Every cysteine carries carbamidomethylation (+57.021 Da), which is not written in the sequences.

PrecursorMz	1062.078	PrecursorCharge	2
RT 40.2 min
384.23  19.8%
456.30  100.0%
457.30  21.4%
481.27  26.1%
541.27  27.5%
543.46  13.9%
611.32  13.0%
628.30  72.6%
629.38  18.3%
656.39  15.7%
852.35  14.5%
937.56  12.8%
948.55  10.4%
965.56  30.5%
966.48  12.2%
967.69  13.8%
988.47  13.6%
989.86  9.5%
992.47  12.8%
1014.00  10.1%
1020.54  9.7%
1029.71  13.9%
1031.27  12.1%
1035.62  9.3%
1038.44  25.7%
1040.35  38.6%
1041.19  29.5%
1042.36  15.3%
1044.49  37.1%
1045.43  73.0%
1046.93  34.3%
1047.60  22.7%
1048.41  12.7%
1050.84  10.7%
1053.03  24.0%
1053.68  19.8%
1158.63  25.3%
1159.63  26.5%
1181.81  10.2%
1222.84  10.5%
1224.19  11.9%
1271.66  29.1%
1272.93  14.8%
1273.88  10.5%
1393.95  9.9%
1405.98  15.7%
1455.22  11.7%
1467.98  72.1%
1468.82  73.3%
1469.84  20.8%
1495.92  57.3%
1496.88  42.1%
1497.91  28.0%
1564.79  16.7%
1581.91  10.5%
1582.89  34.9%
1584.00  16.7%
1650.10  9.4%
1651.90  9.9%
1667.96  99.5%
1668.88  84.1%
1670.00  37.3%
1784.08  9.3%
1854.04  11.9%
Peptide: LRADSLPVILGSSGESPPTAR
Confidence: confident
Elemental formula: C91H155N27O31
Explained intensity: 63%
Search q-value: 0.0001
Organism: Trypanosoma brucei
Stretches of unproven order: L1-R2, A3-D4, P7-V8, S13-E15, P17-R21
Peaks accounted for: 456.30 b4 | 457.30 b4 M+1 | 541.27 y5 | 543.46 b5 | 611.32 y6-NH3 | 628.30 y6 | 629.38 y6 M+1 | 656.39 b6 | 852.35 b8 | 937.56 a9 | 948.55 b9-NH3 | 965.56 b9 | 966.48 b9 M+1 | 988.47 y10 | 1045.43 y11 | 1053.03 precursor-H2O(2+) | 1158.63 y12 | 1222.84 b12 | 1271.66 y13 | 1467.98 y15 | 1468.82 y15 M+1 | 1495.92 b15 | 1496.88 b15 M+1 | 1564.79 b16-H2O | 1582.89 b16 | 1584.00 b16 M+1 | 1651.90 a17 | 1667.96 y17 | 1668.88 y17 M+1 | 1854.04 y19

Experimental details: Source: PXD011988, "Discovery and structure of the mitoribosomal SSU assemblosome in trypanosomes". organism=Trypanosoma brucei brucei TREU927. Proteins were digested with trypsin. Data acquired on LTQ Orbitrap Elite. Fragment tolerance: 0.5 m/z.